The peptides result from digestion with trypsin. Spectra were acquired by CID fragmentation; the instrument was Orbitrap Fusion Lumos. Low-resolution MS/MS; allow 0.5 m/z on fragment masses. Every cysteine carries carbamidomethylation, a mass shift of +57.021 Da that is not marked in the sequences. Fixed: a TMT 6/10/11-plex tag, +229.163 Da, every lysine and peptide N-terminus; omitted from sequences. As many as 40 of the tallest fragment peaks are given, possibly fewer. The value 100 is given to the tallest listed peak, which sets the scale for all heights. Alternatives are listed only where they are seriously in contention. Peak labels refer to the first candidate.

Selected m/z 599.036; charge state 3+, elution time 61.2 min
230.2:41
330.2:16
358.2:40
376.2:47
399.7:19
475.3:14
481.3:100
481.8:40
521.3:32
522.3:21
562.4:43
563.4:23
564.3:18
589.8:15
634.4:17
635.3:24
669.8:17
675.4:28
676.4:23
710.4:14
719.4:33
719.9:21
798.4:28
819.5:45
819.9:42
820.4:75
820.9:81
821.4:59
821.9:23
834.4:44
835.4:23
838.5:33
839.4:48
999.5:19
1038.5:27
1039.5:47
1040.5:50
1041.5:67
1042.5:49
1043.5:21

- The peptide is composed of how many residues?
  The peptide is 9 residues long.

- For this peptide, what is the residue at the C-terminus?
  Residue: lysine (K).

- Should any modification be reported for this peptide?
  No modifications to list.

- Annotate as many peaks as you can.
  376.2 [y1], 481.3 [y4(2+)], 669.8 [y7(2+)], 719.9 [y8(2+)], 358.2 [b1], 834.4 [b5], 330.2 [a1], 710.4 [b8(2+) or y8-H2O(2+)], 835.4 [b5 isotope]

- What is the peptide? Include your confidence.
  1. QVYVDKVEK, 95%

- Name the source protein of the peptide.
  Angiomotin (AMOT, Q4VCS5, Homo sapiens), residues 597 to 605; number of other genes with the same peptide: 1.

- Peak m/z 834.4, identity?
  m/z 834.4 represents b5, namely the first 5 residues (QVYVD), charge 1+.

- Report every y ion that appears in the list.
  y1, y4, y7 and y8.